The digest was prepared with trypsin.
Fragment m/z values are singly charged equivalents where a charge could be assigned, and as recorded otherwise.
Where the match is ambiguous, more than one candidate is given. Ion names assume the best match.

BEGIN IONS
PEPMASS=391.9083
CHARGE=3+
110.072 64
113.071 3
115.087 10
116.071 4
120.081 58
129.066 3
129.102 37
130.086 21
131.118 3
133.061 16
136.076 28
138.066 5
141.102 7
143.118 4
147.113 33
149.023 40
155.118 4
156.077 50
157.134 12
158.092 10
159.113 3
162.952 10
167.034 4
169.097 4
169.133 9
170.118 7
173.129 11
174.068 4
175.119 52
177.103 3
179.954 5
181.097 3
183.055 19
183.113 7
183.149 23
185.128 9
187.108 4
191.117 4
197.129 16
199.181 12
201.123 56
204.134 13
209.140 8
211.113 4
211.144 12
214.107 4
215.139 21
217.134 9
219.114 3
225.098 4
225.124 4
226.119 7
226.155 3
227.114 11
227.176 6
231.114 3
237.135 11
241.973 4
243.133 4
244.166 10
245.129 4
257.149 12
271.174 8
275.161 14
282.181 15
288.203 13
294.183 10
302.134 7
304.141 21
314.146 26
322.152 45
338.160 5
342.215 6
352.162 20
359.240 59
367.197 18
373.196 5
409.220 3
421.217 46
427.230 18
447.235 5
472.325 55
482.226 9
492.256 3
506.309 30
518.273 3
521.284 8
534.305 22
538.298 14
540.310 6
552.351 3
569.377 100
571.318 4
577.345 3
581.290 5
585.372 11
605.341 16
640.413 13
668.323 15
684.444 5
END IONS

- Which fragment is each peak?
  [(175.119, "y1 +R"), (288.203, "y2 +I"), (359.240, "y3 +A"), (472.325, "y4 +L"), (569.377, "y5 +P"), (640.413, "y6 +A"), (322.152, "b3 +PSH"), (421.217, "b4 +V"), (211.113, "b4 2+"), (534.305, "b5 +L"), (605.341, "b6 +A"), (158.092, "y1-NH3"), (271.174, "y2-NH3"), (342.215, "y3-NH3"), (552.351, "y5-NH3"), (304.141, "b3-H2O"), (506.309, "a5"), (577.345, "a6"), (282.181, "int. LAP"), (110.072, "imm. H")]

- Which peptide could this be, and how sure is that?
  {"PSHVLAPLAIR": "99%"}